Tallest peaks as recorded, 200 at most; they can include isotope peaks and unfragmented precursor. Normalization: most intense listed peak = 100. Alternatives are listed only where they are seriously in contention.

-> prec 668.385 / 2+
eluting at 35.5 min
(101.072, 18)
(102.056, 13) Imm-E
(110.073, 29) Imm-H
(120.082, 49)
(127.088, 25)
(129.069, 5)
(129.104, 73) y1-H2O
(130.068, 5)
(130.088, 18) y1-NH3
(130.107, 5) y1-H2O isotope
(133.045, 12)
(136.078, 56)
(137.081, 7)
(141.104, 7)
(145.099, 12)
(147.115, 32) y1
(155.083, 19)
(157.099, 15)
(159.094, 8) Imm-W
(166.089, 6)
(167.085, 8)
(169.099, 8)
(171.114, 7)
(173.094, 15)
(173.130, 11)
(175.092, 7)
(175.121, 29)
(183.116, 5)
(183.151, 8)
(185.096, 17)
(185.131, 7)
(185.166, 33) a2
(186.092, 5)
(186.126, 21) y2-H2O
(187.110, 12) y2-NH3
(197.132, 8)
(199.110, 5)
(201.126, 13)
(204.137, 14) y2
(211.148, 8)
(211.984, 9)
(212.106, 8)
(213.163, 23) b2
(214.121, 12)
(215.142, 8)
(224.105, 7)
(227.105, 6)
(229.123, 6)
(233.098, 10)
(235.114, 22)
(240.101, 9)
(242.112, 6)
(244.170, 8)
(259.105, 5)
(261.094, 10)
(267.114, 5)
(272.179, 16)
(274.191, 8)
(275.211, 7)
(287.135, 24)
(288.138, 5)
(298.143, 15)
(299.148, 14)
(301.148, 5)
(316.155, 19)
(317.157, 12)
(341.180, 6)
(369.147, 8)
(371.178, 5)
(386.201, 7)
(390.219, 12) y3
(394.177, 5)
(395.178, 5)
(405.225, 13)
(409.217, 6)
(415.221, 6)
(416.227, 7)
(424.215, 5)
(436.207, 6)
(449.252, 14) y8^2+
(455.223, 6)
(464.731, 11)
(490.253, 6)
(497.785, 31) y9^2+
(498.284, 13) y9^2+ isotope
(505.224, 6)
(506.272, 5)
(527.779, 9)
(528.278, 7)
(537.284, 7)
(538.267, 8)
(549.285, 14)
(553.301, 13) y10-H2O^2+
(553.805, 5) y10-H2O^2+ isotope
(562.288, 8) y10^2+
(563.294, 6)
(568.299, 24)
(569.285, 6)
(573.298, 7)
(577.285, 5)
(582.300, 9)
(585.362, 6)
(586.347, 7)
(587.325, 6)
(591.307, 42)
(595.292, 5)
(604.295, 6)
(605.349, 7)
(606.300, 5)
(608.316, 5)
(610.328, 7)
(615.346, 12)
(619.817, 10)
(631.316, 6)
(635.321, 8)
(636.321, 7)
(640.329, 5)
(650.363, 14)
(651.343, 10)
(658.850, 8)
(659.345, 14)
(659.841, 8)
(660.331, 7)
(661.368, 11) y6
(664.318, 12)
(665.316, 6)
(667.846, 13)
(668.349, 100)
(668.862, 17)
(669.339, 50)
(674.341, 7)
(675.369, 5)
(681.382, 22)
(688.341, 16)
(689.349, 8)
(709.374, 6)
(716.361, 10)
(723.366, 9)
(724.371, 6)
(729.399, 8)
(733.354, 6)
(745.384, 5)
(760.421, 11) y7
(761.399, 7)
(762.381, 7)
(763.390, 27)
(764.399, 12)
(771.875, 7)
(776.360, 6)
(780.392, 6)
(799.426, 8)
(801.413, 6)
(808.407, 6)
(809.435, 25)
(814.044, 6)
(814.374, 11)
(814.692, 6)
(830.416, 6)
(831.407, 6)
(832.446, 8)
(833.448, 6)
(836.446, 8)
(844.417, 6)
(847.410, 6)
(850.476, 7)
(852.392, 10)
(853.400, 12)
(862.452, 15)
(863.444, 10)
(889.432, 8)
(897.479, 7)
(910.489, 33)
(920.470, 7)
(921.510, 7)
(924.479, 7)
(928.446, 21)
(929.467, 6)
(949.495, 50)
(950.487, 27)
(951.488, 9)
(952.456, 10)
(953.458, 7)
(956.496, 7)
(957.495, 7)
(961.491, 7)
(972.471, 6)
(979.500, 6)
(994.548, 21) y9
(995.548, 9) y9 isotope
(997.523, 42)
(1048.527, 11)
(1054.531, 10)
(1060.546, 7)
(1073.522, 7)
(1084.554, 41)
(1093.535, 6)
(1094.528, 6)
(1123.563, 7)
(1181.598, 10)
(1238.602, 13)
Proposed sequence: IVEPHVTAVWGK
How sure: firm, 99%
Runners-up: none in contention
Formula: C63H98N16O16 | Theoretical neutral mass: 1334.7347 Da | Explained intensity: 18% | Backbone bonds with an ion: 8 of 11 | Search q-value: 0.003 | Protein match: Nectin-3 (NECTIN3, Q9NQS3) | Measured neutral mass: 1334.755 Da | Termini: one end was not made by the enzyme | Residues whose order the peaks leave open: I1-V2, T7-V9

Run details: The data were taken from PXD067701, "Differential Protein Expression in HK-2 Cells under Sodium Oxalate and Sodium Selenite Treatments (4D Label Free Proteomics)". Organism: Homo sapiens. Conditions of this sample: strain: HK-2; material: cells. The peptides result from digestion with trypsin. Instrument: Q Exactive; fragmentation: HCD.